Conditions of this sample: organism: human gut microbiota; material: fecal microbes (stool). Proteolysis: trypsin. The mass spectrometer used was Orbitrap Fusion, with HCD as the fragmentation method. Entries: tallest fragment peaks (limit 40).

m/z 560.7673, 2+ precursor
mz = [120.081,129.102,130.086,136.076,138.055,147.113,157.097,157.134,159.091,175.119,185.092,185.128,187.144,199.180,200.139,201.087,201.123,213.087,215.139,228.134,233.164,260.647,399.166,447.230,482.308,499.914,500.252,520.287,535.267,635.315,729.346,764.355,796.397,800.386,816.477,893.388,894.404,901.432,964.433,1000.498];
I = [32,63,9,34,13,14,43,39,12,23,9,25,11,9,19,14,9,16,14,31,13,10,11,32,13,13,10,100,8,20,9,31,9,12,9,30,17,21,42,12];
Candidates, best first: {"[Carbamyl]-LAEEDPTFR": 0.90}
Mods: carbamylation on the N-terminus | Calculated mass: 1119.5197 Da | Share of listed intensity explained: 53% | Backbone bonds with an ion: 6 of 8 | Stretches of unproven order: P6-F8
Annotated peaks: 520.29 (y4), 129.10 (a1), 157.10 (b1), 964.43 (y8), 120.08 (imm(F)), 228.13 (b2), 764.36 (y6), 175.12 (y1), 635.32 (y5), 200.14 (a2), 213.09 (internal DP), 201.09 (internal AE), 260.65 (y4^2), 185.09 (internal DP-CO)